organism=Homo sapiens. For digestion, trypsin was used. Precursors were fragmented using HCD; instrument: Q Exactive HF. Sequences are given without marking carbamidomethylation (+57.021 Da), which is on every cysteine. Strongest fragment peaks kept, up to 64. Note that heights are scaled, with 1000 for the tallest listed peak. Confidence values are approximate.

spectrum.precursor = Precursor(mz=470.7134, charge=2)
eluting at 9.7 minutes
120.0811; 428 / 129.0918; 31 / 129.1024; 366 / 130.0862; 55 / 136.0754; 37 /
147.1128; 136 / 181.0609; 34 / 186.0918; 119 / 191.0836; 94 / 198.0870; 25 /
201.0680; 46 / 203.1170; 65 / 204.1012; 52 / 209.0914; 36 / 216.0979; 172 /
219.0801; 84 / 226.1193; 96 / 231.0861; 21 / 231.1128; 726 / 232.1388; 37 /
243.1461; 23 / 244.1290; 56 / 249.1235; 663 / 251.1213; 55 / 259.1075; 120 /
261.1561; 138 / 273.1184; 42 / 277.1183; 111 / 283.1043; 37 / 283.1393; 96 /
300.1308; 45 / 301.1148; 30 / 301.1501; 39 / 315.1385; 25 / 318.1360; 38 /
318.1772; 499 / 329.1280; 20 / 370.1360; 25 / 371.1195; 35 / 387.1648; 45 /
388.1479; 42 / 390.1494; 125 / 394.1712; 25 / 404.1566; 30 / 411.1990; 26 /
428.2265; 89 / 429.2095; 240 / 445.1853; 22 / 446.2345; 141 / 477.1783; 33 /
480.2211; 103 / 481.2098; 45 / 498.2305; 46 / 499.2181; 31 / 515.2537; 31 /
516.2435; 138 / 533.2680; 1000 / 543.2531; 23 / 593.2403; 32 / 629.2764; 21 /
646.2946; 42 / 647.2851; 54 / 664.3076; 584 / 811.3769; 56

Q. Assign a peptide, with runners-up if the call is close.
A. EFMSQGNK
Confidence in the match: high, 99%
Runners-up: none in contention

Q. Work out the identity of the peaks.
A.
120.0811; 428 [imm(F)] / 129.0918; 31 [unknown] / 129.1024; 366 [y(1)-H2O] / 130.0862; 55 [y(1)-NH3] / 136.0754; 37 [unknown] /
147.1128; 136 [y(1)] / 181.0609; 34 [unknown] / 186.0918; 119 [unknown] / 191.0836; 94 [internal MS-CO] / 198.0870; 25 [internal SQ-H2O] /
201.0680; 46 [internal MS-H2O] / 203.1170; 65 [unknown] / 204.1012; 52 [unknown] / 209.0914; 36 [unknown] / 216.0979; 172 [internal SQ] /
219.0801; 84 [internal MS] / 226.1193; 96 [unknown] / 231.0861; 21 [unknown] / 231.1128; 726 [unknown] / 232.1388; 37 [unknown] /
243.1461; 23 [y(2)-H2O] / 244.1290; 56 [y(2)-NH3] / 249.1235; 663 [a(2)] / 251.1213; 55 [unknown] / 259.1075; 120 [b(2)-H2O] /
261.1561; 138 [y(2)] / 273.1184; 42 [internal SQG] / 277.1183; 111 [b(2)] / 283.1043; 37 [unknown] / 283.1393; 96 [unknown] /
300.1308; 45 [internal QGN] / 301.1148; 30 [unknown] / 301.1501; 39 [y(3)-NH3] / 315.1385; 25 [unknown] / 318.1360; 38 [unknown] /
318.1772; 499 [y(3)] / 329.1280; 20 [unknown] / 370.1360; 25 [unknown] / 371.1195; 35 [unknown] / 387.1648; 45 [internal SQGN] /
388.1479; 42 [unknown] / 390.1494; 125 [b(3)-H2O] / 394.1712; 25 [unknown] / 404.1566; 30 [internal MSQG] / 411.1990; 26 [unknown] /
428.2265; 89 [y(4)-H2O] / 429.2095; 240 [y(4)-NH3] / 445.1853; 22 [unknown] / 446.2345; 141 [y(4)] / 477.1783; 33 [b(4)-H2O] /
480.2211; 103 [unknown] / 481.2098; 45 [unknown] / 498.2305; 46 [unknown] / 499.2181; 31 [unknown] / 515.2537; 31 [y(5)-H2O] /
516.2435; 138 [y(5)-NH3] / 533.2680; 1000 [y(5)] / 543.2531; 23 [unknown] / 593.2403; 32 [unknown] / 629.2764; 21 [unknown] /
646.2946; 42 [y(6)-H2O] / 647.2851; 54 [y(6)-NH3] / 664.3076; 584 [y(6)] / 811.3769; 56 [y(7)]

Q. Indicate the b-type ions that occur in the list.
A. b2.